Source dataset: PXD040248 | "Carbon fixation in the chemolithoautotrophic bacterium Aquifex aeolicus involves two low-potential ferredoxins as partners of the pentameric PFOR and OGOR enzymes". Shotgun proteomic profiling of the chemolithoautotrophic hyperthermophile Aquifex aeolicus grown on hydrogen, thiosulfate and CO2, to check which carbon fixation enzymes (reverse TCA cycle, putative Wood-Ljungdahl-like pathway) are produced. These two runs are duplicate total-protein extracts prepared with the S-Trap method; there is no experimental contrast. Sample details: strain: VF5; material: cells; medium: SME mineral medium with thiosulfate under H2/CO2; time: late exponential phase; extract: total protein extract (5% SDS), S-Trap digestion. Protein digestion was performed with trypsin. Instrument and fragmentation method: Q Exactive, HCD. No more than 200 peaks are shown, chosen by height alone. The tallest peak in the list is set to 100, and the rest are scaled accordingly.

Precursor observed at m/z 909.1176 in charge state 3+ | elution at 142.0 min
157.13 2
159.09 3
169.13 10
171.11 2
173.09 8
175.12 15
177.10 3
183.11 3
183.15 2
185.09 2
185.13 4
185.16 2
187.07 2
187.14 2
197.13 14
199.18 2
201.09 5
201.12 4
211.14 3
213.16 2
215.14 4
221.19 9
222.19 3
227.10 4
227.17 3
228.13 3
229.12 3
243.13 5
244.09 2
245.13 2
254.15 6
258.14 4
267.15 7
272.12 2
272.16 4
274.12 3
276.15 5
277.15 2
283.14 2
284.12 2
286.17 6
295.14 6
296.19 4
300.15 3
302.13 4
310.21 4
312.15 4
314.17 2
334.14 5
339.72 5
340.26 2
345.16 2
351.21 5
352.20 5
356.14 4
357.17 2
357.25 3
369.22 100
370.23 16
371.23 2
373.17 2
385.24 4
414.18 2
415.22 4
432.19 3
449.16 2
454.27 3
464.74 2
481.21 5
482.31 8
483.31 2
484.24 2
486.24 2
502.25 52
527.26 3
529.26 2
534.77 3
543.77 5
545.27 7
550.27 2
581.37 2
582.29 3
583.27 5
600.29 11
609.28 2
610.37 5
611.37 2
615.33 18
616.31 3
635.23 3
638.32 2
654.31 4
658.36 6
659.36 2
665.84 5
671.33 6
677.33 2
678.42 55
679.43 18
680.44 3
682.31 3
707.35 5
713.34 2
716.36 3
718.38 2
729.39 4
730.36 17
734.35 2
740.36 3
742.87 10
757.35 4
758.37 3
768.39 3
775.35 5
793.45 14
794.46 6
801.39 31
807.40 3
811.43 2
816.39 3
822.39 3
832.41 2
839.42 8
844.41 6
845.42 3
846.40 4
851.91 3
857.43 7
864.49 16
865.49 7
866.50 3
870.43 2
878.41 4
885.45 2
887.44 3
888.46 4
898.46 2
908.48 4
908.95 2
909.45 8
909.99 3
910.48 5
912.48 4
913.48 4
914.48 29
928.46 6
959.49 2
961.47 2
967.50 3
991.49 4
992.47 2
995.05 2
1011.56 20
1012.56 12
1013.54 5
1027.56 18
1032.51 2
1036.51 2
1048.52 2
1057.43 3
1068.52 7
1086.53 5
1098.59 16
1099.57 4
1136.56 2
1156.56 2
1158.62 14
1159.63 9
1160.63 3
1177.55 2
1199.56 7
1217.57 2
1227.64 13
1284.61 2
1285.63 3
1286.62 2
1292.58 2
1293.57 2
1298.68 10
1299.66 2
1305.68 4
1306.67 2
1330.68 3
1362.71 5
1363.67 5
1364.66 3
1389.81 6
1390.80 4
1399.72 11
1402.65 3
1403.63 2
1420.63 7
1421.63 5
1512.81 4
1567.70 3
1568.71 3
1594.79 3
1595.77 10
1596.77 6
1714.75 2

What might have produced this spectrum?
LSAIC[Carbamidomethyl]IADFGEDAGFFFADPVIPPR - very high, 99%

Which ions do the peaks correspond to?
175.12 y1; 369.22 y3; 482.31 y4; 581.37 y5; 678.42 y6; 339.72 y6^2+; 793.45 y7; 864.49 y8; 1011.56 y9; 1158.62 y10; 1305.68 y11; 1362.71 y12; 839.42 y15^2+; 201.12 b2; 272.16 b3; 385.24 b4; 545.27 b5; 658.36 b6; 729.39 b7; 844.41 b8; 991.49 b9; 1048.52 b10; 1177.55 b11; 1292.58 b12; 1420.63 b14; 1567.70 b15; 1714.75 b16; 351.21 y3-H2O; 352.20 y3-NH3; 183.11 b2-H2O; 254.15 b3-H2O; 527.26 b5-H2O; 357.25 a4; 244.09 DAG internal; 284.12 ADP internal; 300.15 IAD internal; 310.21 PVI internal; 312.15 DPV internal; 334.14 ADF internal; 345.16 AIC[Carbamidomethyl] internal; 432.19 SAIC[Carbamidomethyl] internal; 449.16 DFGE internal; 481.21 FFAD internal; 370.23 y3 M+1; 371.23 y3 M+2; 483.31 y4 M+1; 659.36 b6 M+1; 679.43 y6 M+1; 680.44 y6 M+2; 794.46 y7 M+1; 845.42 b8 M+1; 865.49 y8 M+1; 866.50 y8 M+2; 1012.56 y9 M+1; 1159.63 y10 M+1; 1160.63 y10 M+2; 1306.67 y11 M+1; 1421.63 b14 M+1; 1568.71 b15 M+1

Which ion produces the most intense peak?
m/z 369.22, ion y3, the last 3 residues (PPR), charge 1+.

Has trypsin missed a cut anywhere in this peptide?
No site was missed.

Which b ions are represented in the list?
b2, b3, b4, b5, b6, b7, b8, b9, b10, b11, b12, b14, b15 and b16.

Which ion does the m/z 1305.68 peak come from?
The signal at m/z 1305.68 is annotated y11: the last 11 residues (FFFADPVIPPR), charge 1+.